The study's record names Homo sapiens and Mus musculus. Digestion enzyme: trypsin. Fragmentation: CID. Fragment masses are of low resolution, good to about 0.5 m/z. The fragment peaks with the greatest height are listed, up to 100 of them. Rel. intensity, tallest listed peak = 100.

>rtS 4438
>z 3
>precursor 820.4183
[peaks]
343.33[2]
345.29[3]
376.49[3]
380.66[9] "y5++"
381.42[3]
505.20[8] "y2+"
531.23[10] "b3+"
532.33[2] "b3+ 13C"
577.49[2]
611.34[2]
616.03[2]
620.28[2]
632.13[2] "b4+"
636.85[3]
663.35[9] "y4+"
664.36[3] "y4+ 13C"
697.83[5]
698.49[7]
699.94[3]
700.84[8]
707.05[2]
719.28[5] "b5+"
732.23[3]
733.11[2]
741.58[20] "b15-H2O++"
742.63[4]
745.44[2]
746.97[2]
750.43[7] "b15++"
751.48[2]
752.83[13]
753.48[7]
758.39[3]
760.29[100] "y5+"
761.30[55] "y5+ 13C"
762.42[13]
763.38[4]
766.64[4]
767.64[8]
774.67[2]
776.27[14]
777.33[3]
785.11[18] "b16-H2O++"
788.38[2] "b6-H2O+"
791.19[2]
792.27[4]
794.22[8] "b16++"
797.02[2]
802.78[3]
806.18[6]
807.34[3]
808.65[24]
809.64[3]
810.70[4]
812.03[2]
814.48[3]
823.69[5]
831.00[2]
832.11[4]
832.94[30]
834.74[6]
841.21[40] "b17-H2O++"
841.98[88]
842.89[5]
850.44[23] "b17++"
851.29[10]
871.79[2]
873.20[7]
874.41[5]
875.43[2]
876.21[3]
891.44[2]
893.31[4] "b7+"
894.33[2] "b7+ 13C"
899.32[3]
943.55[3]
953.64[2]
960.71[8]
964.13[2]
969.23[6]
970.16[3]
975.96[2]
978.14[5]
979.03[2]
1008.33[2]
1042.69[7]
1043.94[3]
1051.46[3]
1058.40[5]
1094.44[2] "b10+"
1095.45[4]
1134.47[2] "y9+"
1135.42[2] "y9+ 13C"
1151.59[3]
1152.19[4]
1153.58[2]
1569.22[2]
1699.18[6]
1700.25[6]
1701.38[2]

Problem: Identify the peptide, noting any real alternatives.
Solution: (tmt)-MAVTSSSGGSSGSSSSIPSAEK(tmt)
Confidence: 99%

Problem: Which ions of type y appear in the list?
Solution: y2, y4, y5 and y9.